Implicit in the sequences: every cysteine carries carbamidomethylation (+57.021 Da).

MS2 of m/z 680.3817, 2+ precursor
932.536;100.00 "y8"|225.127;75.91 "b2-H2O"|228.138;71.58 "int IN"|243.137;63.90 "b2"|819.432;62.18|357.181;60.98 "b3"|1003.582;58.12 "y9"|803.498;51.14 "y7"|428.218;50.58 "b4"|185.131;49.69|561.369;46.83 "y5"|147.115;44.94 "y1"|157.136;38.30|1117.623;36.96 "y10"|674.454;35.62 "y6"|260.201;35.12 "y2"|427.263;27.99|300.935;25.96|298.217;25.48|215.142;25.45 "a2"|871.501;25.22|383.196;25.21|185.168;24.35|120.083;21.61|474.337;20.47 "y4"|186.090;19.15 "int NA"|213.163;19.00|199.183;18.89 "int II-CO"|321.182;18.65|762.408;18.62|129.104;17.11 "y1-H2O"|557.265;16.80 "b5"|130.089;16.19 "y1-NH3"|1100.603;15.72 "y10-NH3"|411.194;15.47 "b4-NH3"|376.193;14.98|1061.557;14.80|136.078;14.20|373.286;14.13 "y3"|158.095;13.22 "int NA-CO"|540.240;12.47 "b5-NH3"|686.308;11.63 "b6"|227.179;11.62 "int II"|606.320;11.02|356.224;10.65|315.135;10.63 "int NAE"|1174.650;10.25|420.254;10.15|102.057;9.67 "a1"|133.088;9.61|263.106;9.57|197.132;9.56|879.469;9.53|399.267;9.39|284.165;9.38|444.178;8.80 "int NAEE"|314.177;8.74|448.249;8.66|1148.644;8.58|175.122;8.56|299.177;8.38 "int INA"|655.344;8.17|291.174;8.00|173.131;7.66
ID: (ac)-SINAEEISTIIK 99%
Calculated mass: 1358.7293 Da; Intensity explained: 63%; Species: Brochothrix thermosphacta; Neutral mass: 1358.749 Da

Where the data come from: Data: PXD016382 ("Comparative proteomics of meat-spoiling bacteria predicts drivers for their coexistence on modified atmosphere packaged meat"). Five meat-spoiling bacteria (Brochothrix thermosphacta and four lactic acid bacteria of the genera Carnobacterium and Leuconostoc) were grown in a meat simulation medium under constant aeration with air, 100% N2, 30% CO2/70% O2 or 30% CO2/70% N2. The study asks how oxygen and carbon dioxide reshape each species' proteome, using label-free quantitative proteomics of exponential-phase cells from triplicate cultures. Sample conditions: material: bacterial cells; medium: meat simulation medium; time: exponential growth phase. The protease used was trypsin. These are HCD spectra acquired on Q Exactive HF-X.